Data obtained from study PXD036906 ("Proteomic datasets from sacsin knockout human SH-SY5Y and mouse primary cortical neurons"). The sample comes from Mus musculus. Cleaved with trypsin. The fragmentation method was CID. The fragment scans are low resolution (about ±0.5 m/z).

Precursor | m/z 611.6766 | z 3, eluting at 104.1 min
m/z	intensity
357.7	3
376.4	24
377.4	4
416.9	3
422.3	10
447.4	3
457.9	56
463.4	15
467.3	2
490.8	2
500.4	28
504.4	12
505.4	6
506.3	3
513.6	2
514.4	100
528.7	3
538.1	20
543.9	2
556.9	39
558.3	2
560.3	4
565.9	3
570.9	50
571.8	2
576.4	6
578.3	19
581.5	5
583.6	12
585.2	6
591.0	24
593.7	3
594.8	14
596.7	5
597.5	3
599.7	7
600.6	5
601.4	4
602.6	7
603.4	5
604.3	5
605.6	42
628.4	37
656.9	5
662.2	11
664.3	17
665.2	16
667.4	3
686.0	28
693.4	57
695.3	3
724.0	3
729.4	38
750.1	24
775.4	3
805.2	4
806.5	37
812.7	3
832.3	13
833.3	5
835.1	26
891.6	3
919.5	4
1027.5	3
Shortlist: {"(tmt)-FSHLEALLDDSK(tmt)": "99%"}
PTMs: a TMT 6/10/11-plex tag on the N-terminus and a TMT 6/10/11-plex tag on K12 | Molecular formula: C77[13C]8H135N17[15N]2O25 | Monoisotopic mass: 1832.0086 Da | Precursor mass error: -0.3 ppm | Bond coverage: 7 of 11 | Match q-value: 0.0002 | Measured neutral mass: 1832.008 Da | Cleavage: one end was not made by the enzyme
Labelled peaks:
- b7^2, 514.4
- y4, 693.4
- b6^2, 457.9
- b8^2, 570.9
- p-18^3, 605.6
- b11^2 or y11^2, 729.4
- y5, 806.5
- b9^2, 628.4
- y1, 376.4
- y3, 578.3
- y2, 463.4
- b5^2, 422.3
- y6, 919.5
- b7, 1027.5